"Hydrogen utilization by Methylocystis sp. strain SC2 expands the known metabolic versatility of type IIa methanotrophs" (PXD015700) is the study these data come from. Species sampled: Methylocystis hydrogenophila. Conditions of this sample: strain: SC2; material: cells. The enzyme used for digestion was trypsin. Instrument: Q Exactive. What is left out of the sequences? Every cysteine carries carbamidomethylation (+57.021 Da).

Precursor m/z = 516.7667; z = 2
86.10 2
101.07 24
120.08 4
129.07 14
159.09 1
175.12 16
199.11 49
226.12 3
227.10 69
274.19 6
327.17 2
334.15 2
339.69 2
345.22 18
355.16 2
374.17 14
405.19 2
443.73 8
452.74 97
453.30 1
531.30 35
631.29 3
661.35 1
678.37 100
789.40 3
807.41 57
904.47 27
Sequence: GAPEFWAVR
Confidence: 99%
Modified residues: none | Elemental formula: C49H69N13O12 | Mass error: -0.0 ppm | Neutral mass: 1031.519 Da
Fragment ions: y5+ (678.37), y7++ (452.74), PE internal (227.10), y6+ (807.41), PE-CO internal (199.11), y4+ (531.30), y7+ (904.47), a2+ (101.07), y3+ (345.22), y1+ (175.12), PEF internal (374.17), b2+ (129.07), y7-H2O++ (443.73), y2+ (274.19), F immonium (120.08), y6-H2O+ (789.40), b3+ (226.12), PEFWA internal (631.29), y5++ (339.69), FWA internal (405.19), b4+ (355.16), FW internal (334.15), a4+ (327.17), y5-NH3+ (661.35), W immonium (159.09)